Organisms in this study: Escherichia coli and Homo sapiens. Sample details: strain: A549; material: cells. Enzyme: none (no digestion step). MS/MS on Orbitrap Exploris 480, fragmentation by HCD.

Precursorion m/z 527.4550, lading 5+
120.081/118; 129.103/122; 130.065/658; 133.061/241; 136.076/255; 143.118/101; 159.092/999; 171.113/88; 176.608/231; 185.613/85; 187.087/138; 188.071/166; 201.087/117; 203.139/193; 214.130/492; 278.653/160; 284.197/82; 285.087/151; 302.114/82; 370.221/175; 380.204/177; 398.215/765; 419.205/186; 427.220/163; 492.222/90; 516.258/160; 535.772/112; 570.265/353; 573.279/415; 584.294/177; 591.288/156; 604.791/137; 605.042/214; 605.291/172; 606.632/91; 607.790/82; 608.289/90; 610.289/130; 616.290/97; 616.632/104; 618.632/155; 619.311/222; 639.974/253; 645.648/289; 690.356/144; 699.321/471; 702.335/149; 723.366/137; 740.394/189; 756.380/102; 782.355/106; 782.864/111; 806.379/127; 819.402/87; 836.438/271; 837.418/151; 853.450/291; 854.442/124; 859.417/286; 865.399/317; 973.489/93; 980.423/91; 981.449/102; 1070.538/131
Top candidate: RGPSWDPFRDWYPHSRLFDQA 90%
PTMs: none
Molecular formula: C122H165N35O32
Theoretical neutral mass: 2632.2360 Da
Precursor error: +1.0 ppm
Intensity explained: 44%
Cleavages seen: 7 of 20
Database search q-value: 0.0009
Organism: Homo sapiens
Neutral mass: 2632.239 Da
Annotated peaks:
mz,ion
120.081,imm. F
136.076,imm. Y
159.092,imm. W
201.087,y2-NH3
214.130,b2
370.221,a4
380.204,b4-H2O
398.215,b4
419.205,int. FRD
516.258,int. DPFR
535.772,y9++
584.294,b5
607.790,b10++
608.289,b10++ isotope
645.648,y15+++
699.321,b6
702.335,int. PFRDW
782.355,b12++
782.864,b12++ isotope
819.402,y7-NH3
865.399,int. PFRDWY
973.489,y8
1070.538,y9